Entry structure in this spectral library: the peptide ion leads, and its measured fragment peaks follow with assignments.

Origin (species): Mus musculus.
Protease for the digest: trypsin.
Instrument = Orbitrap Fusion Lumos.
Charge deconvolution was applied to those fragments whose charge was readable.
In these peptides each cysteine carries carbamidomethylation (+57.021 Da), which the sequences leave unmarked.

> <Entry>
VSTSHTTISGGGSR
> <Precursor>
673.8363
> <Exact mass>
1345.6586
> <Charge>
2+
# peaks
484.250 | 15 [a5]
510.269 | 13
512.245 | 14 [b5]
520.245 | 28 [y6]
559.318 | 13
613.292 | 14 [b6]
633.330 | 16 [y7]
734.377 | 62 [y8]
835.425 | 87 [y9]
954.473 | 19 [y10-H2O]
972.483 | 68 [y10]
1041.502 | 15 [y11-H2O]
1059.515 | 34 [y11]
1142.550 | 19 [y12-H2O]
1160.562 | 49 [y12]
1229.588 | 12 [y13-H2O]
1247.597 | 48 [y13]
1281.671 | 12
1310.644 | 35
1328.652 | 154
1346.660 | 999 [p]
Estimated probability: 0.99